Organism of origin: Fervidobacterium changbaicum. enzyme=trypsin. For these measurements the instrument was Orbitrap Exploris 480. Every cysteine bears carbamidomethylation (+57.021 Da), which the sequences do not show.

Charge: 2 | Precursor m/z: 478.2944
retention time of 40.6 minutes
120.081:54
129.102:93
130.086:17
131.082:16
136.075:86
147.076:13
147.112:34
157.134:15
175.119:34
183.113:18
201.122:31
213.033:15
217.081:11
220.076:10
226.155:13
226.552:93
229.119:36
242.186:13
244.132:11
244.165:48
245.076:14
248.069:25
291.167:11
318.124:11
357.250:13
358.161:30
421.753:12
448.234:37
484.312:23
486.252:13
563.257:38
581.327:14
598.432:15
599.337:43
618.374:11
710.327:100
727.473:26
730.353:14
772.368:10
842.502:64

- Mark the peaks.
  y1 +K = 147.11, y2 +P = 244.17, y3 +L = 357.25, y5 +LK = 598.43, y6 +E = 727.47, y7 +D = 842.50, y7^2 = 421.75, b2 +ID = 229.12, b3 +E = 358.16, b5 +LK = 599.34, y1-H2O = 129.10, y1-NH3 = 130.09, y2-H2O = 226.16, b5-H2O = 581.33, b5-H2O^2 = 291.17, a2 = 201.12, int. ELKL = 484.31

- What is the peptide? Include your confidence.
  IDELKLPK [0.99]

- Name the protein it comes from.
  LuxR family transcriptional regulator (CBS1_07530, A0ABX5QSV3), residues 570 to 577.

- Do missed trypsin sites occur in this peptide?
  Yes, 1: after K5.

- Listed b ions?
  b2, b3 and b5.